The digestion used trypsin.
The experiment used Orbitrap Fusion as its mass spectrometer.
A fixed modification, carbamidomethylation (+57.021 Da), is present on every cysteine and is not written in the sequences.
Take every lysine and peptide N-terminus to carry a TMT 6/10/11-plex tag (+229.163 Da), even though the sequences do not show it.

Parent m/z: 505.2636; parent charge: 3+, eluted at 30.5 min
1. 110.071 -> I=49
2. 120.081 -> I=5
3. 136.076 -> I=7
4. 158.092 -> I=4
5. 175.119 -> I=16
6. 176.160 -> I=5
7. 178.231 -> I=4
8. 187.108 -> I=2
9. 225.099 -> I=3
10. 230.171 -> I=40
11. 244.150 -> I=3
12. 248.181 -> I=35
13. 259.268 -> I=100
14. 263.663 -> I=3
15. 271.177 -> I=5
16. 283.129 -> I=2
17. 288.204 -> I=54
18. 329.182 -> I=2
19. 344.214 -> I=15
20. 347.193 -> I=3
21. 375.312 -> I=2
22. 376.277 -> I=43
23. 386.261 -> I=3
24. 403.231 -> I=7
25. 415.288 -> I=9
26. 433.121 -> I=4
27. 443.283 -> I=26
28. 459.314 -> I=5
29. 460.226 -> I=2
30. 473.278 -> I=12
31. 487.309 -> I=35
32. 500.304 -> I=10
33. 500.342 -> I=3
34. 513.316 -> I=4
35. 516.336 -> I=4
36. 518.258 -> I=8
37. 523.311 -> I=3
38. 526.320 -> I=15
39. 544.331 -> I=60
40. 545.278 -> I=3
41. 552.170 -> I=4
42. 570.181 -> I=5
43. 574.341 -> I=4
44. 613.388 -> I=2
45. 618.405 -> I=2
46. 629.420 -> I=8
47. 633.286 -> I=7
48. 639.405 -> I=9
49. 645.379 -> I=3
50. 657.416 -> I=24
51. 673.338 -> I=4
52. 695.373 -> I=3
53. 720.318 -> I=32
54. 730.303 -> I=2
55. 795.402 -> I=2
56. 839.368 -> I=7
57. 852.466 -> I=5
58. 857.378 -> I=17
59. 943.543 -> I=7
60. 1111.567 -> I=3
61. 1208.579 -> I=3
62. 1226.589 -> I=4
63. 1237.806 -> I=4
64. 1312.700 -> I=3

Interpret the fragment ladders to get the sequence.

Converting the precursor at m/z 505.2636 (3+) to neutral mass gives 1512.769 Da.

y series, C-terminal end first, starting from the mass of water plus a proton (19.018):
y1 175.119: +156.101 = R
y2 288.204: +113.085 = L/I
y3 403.231: +115.027 = D
y4 518.258: +115.027 = D
y5 633.286: +115.028 = D
y6 720.318: +87.032 = S
y7 857.378: +137.060 = H
Subtracting the last y ion from MH+: 656.40 = residues not identified by this step

With a proton (1.007) as the starting point, the b ladder from the N-terminus reads:
b1 344.214: +343.207 = N with the terminal +229.16
b2 443.283: +99.069 = V
b3 544.331: +101.048 = T
b4 657.416: +113.085 = L/I
b 1111.567: +454.151 = residues not identified by this step
b 1226.589: +115.022 = D
Gap from the last b ion to MH+ - H2O: 269.18 = a gap that fits L/I + R (order open)

Record: peptide NVTIHSDDDLR, matched; mass 1512.774 Da, calculated. Telling L from I takes more than these masses.

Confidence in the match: very high, 99%
Explained peaks: 110.071 is imm(H), 158.092 is y(1)-17, 175.119 is y(1), 225.099 is int(HS), 230.171 is whole tag, 271.177 is y(2)-17, 288.204 is y(2), 344.214 is b(1), 403.231 is y(3), 415.288 is a(2), 433.121 is int(SDDD), 443.283 is b(2), 516.336 is a(3), 518.258 is y(4), 526.320 is b(3)-18, 544.331 is b(3), 629.420 is a(4), 633.286 is y(5), 639.405 is b(4)-18, 657.416 is b(4), 720.318 is y(6), 839.368 is y(7)-18, 857.378 is y(7), 1111.567 is b(8), 1208.579 is b(9)-18, 1226.589 is b(9)